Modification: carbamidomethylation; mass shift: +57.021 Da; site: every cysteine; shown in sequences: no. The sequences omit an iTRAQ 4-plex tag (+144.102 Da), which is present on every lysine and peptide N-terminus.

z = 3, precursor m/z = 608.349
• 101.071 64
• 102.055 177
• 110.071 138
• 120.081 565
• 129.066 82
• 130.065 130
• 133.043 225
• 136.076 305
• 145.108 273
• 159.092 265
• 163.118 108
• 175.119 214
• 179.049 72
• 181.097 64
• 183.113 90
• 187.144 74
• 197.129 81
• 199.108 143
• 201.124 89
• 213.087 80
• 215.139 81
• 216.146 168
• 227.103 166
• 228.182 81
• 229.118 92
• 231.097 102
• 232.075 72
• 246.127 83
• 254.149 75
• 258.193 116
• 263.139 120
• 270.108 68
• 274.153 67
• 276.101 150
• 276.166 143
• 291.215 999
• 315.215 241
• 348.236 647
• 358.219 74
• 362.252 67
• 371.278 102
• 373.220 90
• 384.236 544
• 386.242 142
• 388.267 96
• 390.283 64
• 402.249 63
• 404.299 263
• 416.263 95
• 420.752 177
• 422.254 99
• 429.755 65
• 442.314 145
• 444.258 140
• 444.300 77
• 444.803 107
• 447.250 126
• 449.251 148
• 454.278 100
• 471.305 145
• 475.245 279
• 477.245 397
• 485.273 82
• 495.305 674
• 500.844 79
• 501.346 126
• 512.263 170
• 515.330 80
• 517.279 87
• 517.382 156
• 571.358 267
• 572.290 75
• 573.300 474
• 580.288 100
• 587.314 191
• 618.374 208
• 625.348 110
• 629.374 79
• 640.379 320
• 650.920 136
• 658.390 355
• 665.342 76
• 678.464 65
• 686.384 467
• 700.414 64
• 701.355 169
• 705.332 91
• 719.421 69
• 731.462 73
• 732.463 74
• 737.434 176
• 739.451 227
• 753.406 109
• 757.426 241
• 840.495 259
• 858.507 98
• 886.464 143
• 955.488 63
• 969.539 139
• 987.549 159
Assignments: 291.215 = y1, 348.236 = y2, 495.305 = y3, 737.434 = y5, 258.193 = b1, 371.278 = b2, 442.314 = b3, 571.358 = b4, 658.390 = b5, 858.507 = b7, 987.549 = b8, 719.421 = y5-H2O, 640.379 = b5-H2O, 739.451 = b6-H2O, 840.495 = b7-H2O, 969.539 = b8-H2O, 102.055 = E immonium, 120.081 = F immonium, 145.108 = tag ion
Assignment: LLAESVTEVEIFGK
Confidence: secure
Explained intensity: 34%; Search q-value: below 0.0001; Protein match: Cytoplasmic dynein 1 heavy chain 1 (Dync1h1, Q9JHU4); Protein's organism: Mus musculus; Observed mass: 1822.025 Da; Stretches of unproven order: V6-T7, E10-I11

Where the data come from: The material is from Mus musculus. Sample conditions: material: sperm; itraq mix: Cmtm4 knockout and wild type. The proteins were cleaved with trypsin. Run on Q Exactive.